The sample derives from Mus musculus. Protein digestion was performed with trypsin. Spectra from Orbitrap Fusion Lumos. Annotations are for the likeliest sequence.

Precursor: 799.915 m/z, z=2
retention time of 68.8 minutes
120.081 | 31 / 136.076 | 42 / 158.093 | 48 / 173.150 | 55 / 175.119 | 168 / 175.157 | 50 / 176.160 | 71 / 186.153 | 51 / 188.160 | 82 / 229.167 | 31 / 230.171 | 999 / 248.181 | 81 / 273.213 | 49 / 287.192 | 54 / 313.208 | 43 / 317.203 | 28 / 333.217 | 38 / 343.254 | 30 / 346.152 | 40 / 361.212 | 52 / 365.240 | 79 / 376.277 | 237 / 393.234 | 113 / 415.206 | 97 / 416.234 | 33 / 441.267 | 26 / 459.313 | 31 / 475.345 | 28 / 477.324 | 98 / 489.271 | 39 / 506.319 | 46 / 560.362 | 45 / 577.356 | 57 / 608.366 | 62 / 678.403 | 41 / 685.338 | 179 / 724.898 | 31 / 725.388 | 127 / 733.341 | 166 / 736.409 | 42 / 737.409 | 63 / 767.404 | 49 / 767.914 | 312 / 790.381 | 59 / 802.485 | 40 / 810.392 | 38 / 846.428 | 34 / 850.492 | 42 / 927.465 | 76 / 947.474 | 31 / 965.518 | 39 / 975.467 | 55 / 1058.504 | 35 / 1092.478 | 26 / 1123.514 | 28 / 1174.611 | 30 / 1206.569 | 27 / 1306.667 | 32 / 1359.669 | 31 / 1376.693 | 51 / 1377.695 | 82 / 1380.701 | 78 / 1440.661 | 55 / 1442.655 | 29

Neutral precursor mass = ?
1597.815 Da, the result of (m/z minus 1.00728) times 2.

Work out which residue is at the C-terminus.
It is lysine (K).

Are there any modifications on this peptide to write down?
Yes. The peptide carries the following: a TMT 6/10/11-plex tag on the N-terminus, oxidation on M7 and a TMT 6/10/11-plex tag on K9.

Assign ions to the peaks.
376.28: y1 +K(+229.16); 477.32: y2 +T; 361.21: b1 +(+229.16)-M; 489.27: b2 +Q; 733.34: b4 +ED; 846.43: b5 +I; 975.47: b6 +E; 459.31: y2-H2O; 560.36: y3-CH4SO; 802.49: y5-CH4SO; 1174.61: y8-CH4SO; 1058.50: b7-CH4SO; 333.22: a1; 947.47: a6; 767.91: prec-CH4SO^2; 230.17: intact tag

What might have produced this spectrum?
1) (+229.16)-MQEDIEM(+15.99)TK(+229.16) (95%)

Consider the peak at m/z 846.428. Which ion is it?
m/z 846.428: b5, the first 5 residues (MQEDI), charge 1+.